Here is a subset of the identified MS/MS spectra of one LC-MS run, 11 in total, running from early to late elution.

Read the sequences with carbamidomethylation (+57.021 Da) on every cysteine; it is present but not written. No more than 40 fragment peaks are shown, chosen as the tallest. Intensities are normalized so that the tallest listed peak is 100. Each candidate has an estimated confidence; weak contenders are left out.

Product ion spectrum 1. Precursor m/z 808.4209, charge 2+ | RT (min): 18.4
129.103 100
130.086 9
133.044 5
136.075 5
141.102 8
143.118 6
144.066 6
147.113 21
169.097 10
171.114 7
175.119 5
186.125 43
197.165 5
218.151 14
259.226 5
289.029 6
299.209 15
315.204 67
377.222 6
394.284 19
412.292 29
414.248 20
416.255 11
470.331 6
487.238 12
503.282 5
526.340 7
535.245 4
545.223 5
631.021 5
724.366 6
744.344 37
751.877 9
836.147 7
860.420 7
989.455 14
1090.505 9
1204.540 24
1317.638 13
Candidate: IGKLNTEENNSTPAK
Est. probability: 99%
Fragment ions: [(129.10, "y1-H2O"), (130.09, "y1-NH3"), (141.10, "int PA-CO"), (143.12, "a2"), (147.11, "y1"), (169.10, "int PA"), (171.11, "b2"), (186.13, "int GK"), (218.15, "y2"), (299.21, "b3"), (315.20, "y3"), (394.28, "b4-H2O"), (412.29, "b4"), (416.26, "y4"), (503.28, "y5"), (526.34, "b5"), (751.88, "y14 2+"), (860.42, "y8"), (989.46, "y9"), (1090.51, "y10"), (1204.54, "y11"), (1317.64, "y12")]

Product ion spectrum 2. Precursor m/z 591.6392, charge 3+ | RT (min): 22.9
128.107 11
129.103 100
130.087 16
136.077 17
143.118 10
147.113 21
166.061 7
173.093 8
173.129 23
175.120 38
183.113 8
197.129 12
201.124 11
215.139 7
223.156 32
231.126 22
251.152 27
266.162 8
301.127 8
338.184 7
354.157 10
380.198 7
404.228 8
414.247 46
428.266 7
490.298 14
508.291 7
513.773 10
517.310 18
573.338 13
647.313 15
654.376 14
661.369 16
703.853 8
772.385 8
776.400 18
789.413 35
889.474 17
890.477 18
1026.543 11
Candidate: TKHLWDSNHHLSAAR
Est. probability: 99%
Fragment ions: [(175.12, "y1"), (404.23, "y4"), (517.31, "y5"), (647.31, "y11 2+"), (654.38, "y6"), (703.85, "y12 2+"), (772.39, "y13 2+")]

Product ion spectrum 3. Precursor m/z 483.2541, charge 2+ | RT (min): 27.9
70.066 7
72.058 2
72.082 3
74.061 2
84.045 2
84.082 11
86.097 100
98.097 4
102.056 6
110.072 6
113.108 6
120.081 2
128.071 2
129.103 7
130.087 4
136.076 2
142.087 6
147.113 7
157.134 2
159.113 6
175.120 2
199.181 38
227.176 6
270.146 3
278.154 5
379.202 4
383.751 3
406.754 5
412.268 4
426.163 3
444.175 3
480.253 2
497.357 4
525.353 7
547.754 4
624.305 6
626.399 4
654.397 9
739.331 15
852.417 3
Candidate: LLDGSTTMK
Est. probability: 99%
Fragment ions: [(74.06, "imm(T)"), (84.08, "imm(K-NH3)"), (86.10, "imm(L/I)"), (129.10, "y1-H2O"), (130.09, "y1-NH3"), (147.11, "y1"), (199.18, "a2"), (227.18, "b2"), (278.15, "y2"), (379.20, "y3"), (480.25, "y4"), (624.31, "y6"), (739.33, "y7"), (852.42, "y8")]

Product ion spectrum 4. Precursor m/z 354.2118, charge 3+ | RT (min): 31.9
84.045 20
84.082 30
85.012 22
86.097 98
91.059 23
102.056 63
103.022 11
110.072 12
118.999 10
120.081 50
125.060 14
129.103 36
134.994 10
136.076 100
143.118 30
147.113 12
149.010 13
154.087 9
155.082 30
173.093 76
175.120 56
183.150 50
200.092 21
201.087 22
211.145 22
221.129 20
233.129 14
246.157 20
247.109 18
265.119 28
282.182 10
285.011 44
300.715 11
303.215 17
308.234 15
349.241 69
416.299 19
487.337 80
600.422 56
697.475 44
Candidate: AEYPLAIKR
Est. probability: 99%
Fragment ions: [(84.05, "imm(E-H2O)"), (84.08, "imm(K-NH3)"), (86.10, "imm(L/I)"), (102.06, "imm(E)"), (136.08, "imm(Y)"), (173.09, "a2"), (175.12, "y1"), (183.15, "int PL-CO"), (201.09, "b2"), (211.15, "int PL"), (282.18, "int PLA"), (300.72, "y5 2+"), (303.22, "y2"), (349.24, "y6 2+"), (416.30, "y3"), (487.34, "y4"), (600.42, "y5"), (697.48, "y6")]

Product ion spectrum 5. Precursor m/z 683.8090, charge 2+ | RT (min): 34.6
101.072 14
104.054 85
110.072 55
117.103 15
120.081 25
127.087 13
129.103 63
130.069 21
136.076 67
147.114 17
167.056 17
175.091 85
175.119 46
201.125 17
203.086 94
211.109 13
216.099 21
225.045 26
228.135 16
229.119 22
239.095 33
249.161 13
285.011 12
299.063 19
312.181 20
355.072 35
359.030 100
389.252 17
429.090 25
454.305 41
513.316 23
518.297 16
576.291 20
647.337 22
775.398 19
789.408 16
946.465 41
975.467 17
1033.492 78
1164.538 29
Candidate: MAMSGNQEETLR
Est. probability: 99%
Fragment ions: [(101.07, "imm(Q)"), (104.05, "imm(M)"), (175.09, "a2"), (175.12, "y1"), (203.09, "b2"), (389.25, "y3"), (518.30, "y4"), (647.34, "y5"), (775.40, "y6"), (946.47, "y8"), (1033.49, "y9"), (1164.54, "y10")]

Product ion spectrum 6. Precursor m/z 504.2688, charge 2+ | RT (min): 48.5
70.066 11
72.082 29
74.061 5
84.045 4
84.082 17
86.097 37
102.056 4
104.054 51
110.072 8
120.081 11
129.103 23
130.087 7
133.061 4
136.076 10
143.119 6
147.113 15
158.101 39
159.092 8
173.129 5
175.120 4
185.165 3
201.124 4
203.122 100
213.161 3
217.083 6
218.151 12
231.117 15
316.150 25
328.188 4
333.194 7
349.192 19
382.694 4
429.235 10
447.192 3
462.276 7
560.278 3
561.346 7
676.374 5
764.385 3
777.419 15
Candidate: MVTDVIMAK
Est. probability: 99%
Fragment ions: [(72.08, "imm(V)"), (74.06, "imm(T)"), (84.08, "imm(K-NH3)"), (86.10, "imm(L/I)"), (104.05, "imm(M)"), (129.10, "y1-H2O"), (130.09, "y1-NH3"), (147.11, "y1"), (185.17, "int VI-CO"), (201.12, "y2-NH3"), (203.12, "a2"), (213.16, "int VI"), (217.08, "int TD"), (218.15, "y2"), (231.12, "b2"), (316.15, "int VTD"), (328.19, "int DVI"), (349.19, "y3"), (429.24, "int TDVI"), (447.19, "b4"), (462.28, "y4"), (561.35, "y5"), (676.37, "y6"), (777.42, "y7")]

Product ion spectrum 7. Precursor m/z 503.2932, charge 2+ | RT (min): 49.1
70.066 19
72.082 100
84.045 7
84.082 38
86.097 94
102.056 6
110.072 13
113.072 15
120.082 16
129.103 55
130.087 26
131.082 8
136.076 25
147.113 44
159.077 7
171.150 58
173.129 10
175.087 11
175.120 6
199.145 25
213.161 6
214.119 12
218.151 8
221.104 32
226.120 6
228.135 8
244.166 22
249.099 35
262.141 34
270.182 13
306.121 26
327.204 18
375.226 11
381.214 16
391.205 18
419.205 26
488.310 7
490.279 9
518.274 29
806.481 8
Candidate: [Gln->pyro-Glu]-QHGLVLIDK
Est. probability: 99%
Fragment ions: [(72.08, "imm(V)"), (84.05, "a1"), (84.08, "imm(K-NH3)"), (86.10, "imm(L/I)"), (110.07, "imm(H)"), (129.10, "y1-H2O"), (130.09, "y1-NH3"), (147.11, "y1"), (213.16, "int LV"), (221.10, "a2"), (249.10, "b2"), (262.14, "y2"), (270.18, "int GLV"), (306.12, "b3"), (375.23, "y3"), (419.21, "b4"), (488.31, "y4"), (490.28, "a5"), (518.27, "b5")]

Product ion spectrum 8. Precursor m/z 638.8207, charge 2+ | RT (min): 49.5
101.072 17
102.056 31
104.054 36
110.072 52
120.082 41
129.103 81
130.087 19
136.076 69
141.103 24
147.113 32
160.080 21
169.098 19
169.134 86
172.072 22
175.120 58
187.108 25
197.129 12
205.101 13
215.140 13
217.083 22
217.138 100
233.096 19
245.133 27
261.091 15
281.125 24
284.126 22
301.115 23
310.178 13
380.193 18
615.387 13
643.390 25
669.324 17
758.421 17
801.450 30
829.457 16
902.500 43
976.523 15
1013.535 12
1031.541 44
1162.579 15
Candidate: NGEFADGAQVLR
Est. probability: 99%
Fragment ions: [(101.07, "imm(Q)"), (102.06, "imm(E)"), (120.08, "imm(F)"), (172.07, "b2"), (175.12, "y1"), (301.12, "b3"), (643.39, "y6"), (758.42, "y7"), (829.46, "y8"), (976.52, "y9"), (1162.58, "y11")]
Probable co-eluting peptide: IMETGEEVIVR (2+, m/z 638.34): b2 245.13, y5 615.39, y7 801.45, y8 902.50, y9 1031.54

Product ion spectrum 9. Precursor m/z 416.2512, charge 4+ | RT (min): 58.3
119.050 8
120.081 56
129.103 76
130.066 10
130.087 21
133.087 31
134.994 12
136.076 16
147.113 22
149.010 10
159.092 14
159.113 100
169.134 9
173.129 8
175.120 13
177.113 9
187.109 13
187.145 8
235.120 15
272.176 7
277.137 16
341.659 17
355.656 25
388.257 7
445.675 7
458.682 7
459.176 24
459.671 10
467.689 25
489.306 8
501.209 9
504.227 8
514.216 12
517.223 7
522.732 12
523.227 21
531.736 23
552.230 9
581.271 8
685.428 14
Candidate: TPHWLTIKPVTGAIK
Est. probability: 90%
Fragment ions: [(129.10, "y1-H2O"), (130.09, "y1-NH3"), (147.11, "y1"), (159.09, "imm(W)"), (388.26, "y4"), (489.31, "y5"), (504.23, "b4-H2O"), (685.43, "y7")]

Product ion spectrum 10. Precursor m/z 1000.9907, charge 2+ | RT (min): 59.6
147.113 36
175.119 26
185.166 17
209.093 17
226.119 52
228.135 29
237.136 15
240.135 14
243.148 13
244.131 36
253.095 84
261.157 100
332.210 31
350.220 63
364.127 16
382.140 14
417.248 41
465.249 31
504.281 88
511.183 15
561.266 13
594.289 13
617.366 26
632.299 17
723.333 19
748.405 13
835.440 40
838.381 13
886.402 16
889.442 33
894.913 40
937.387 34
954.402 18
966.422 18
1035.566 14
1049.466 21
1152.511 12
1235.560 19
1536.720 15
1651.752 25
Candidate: LVHDEENETVSMLSGVNK
Est. probability: 99%
Fragment ions: [(147.11, "y1"), (185.17, "a2"), (237.14, "int VH"), (243.15, "y2-H2O"), (244.13, "y2-NH3"), (253.10, "int HD"), (261.16, "y2"), (332.21, "b3-H2O"), (350.22, "b3"), (364.13, "int HDE-H2O"), (382.14, "int HDE"), (417.25, "y4"), (465.25, "b4"), (504.28, "y5"), (511.18, "int HDEE"), (594.29, "b5"), (617.37, "y6"), (723.33, "b6"), (748.41, "y7"), (835.44, "y8"), (886.40, "y16-NH3 2+"), (894.91, "y16 2+"), (966.42, "b8"), (1035.57, "y10"), (1049.47, "b9-H2O"), (1235.56, "b11-H2O"), (1536.72, "y14"), (1651.75, "y15")]

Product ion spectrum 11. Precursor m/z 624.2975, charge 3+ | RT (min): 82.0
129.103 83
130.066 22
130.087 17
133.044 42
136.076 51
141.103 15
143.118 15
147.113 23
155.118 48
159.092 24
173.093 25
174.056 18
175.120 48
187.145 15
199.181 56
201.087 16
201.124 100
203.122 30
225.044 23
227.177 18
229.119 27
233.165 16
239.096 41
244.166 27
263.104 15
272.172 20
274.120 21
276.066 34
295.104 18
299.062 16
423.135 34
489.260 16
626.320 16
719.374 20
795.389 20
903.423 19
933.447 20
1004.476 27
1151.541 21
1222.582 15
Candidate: ILCDFAFTYNHWQR
Est. probability: 99%
Fragment ions: [(133.04, "imm(C(cam))"), (136.08, "imm(Y)"), (159.09, "imm(W)"), (175.12, "y1"), (199.18, "a2"), (227.18, "b2"), (423.14, "int CDF"), (489.26, "y3"), (626.32, "y4"), (903.42, "y6"), (1004.48, "y7"), (1151.54, "y8"), (1222.58, "y9")]

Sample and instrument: The study's record names Candidatus Kuenenia stuttgartensis and Candidatus Brocadia sapporoensis. The sample: material: enrichment culture biomass. The proteins had been digested by trypsin. Fragmentation: HCD; instrument: Q Exactive.